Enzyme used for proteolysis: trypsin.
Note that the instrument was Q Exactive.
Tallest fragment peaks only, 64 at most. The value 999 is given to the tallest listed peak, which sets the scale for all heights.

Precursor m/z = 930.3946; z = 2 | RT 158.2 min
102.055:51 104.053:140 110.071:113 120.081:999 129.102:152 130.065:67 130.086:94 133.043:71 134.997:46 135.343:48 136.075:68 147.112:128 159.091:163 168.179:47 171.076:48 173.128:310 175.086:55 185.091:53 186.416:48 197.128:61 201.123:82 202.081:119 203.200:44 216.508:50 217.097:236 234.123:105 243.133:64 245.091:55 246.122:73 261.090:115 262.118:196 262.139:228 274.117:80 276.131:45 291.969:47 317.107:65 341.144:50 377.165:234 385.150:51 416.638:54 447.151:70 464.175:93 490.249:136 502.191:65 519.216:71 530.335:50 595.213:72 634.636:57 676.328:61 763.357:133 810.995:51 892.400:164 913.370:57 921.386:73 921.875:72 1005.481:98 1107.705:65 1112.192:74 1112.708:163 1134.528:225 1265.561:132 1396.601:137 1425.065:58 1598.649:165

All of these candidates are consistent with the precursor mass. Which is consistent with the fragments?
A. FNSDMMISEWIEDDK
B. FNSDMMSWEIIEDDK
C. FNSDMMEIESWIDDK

Answer: C

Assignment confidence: very high, 99%
Annotation: E immonium at 102.055, M immonium at 104.053, F immonium at 120.081, y1-H2O at 129.102, y1-NH3 at 130.086, y1 at 147.112, W immonium at 159.091, NS internal at 202.081, a2 at 234.123, EI internal at 243.133, b2-NH3 at 245.091, SW-CO internal at 246.122, ME internal at 261.090, b2 at 262.118, y2 at 262.139, SW internal at 274.117, NSD internal at 317.107, y3 at 377.165, b4-NH3 at 447.151, b4 at 464.175, y4 at 490.249, b5 at 595.213, y5 at 676.328, y6 at 763.357, y7 at 892.400, parent-H2O(2+) at 921.386, parent-NH3(2+) at 921.875, y8 at 1005.481, y9 at 1134.528, y10 at 1265.561, y11 at 1396.601, b13 at 1598.649